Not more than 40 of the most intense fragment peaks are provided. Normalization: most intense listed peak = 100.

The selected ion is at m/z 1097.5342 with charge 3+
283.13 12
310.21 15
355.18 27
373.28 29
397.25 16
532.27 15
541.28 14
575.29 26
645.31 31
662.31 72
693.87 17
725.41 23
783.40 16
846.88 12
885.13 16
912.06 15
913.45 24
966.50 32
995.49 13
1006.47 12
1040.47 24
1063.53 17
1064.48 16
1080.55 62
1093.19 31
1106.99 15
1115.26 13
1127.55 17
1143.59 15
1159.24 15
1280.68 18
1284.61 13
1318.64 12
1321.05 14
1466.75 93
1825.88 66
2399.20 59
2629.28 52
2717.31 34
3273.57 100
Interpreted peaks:
373.28: y3
966.50: y8
1080.55: y9
1280.68: y11
1466.75: y12
783.40: y13²⁺
2629.28: y23
575.29: b6
662.31: b7
1063.53: y9-NH3
532.27: y9-NH3²⁺
310.21: internal PIV
397.25: internal SPIV
Putative peptide: GTMALTSPSC(+57.02)TSFSSPIVWSINNQGM(+15.99)FILK
Posterior probability: 90%
Close rivals: none close
Mods: carbamidomethylation on C10 and oxidation on M26; Chemical formula: C145H228N36O45S3; Monoisotopic mass: 3289.5821 Da; Neutral mass: 3289.581 Da; Stretches of unproven order: G1-T6, P8-I17, S20-I21, N23-F27, I28-K30

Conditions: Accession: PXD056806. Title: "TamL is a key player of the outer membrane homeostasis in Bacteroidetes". The sample is from Flavobacterium johnsoniae. The study asks what the TamA-like lipoprotein TamL does in the Bacteroidota Flavobacterium johnsoniae, using an IPTG-controlled TamL depletion strain. Cells were grown with IPTG (TamL expressed) or without it (TamL depleted), and outer membrane fractions and outer membrane vesicles were compared by label-free proteomics, with lipidomics and pull-downs as further analyses. Conditions of this sample: medium: CYE medium. Digested with trypsin. Data were collected on timsTOF Pro.